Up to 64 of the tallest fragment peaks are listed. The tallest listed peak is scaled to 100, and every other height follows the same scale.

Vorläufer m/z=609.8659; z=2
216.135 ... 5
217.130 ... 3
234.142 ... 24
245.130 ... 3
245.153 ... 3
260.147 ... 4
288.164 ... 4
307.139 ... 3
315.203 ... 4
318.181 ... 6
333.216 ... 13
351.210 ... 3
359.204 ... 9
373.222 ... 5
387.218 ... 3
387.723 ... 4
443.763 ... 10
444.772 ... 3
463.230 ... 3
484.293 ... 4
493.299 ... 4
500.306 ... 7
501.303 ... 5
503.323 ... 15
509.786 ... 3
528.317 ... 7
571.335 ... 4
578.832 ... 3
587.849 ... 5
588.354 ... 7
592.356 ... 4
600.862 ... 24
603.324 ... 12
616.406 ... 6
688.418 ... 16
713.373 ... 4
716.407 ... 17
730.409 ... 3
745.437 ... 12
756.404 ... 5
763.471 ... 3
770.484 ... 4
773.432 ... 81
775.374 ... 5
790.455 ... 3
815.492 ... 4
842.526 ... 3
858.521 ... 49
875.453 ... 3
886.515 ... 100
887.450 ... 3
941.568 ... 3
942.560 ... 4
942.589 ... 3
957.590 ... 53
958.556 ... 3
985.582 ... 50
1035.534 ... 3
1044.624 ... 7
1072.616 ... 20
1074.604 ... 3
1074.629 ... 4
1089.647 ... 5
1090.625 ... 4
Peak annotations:
y2-H2O: 216.14
y2: 234.14
internal PF: 245.13
y3-H2O: 315.20
internal FLG: 318.18
y3: 333.22
b3: 359.20
b7²⁺: 387.22
b8²⁺: 443.76
b9-H2O²⁺: 484.29
b9²⁺: 493.30
y9-NH3²⁺: 500.31
y5: 503.32
internal PFLGL: 528.32
precursor-H2O²⁺: 600.86
b5: 603.32
y6: 616.41
a6: 688.42
b6: 716.41
a7: 745.44
b7-NH3: 756.40
y7: 763.47
b7: 773.43
y8-H2O: 842.53
a8: 858.52
b8: 886.52
a9: 957.59
b9: 985.58
a10: 1044.62
b10: 1072.62
Candidates, best first:
1) TTRPFLGLVSK (0.99)
PTMs: none | Molecular formula: C56H95N15O15 | Calculated monoisotopic mass: 1217.7132 Da | Error: +3.3 ppm | Intensity explained: 82% | Bonds covered: 8 of 10 | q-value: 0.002 | Neutral mass: 1217.717 Da | Order not fixed by the main ion series: T1-R3

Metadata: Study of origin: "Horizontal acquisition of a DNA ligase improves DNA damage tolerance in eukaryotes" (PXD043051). Sample origin: Adineta vaga. Conditions of this sample: material: whole animal soluble protein extract. Protein cleavage by trypsin. Data acquired on timsTOF Pro.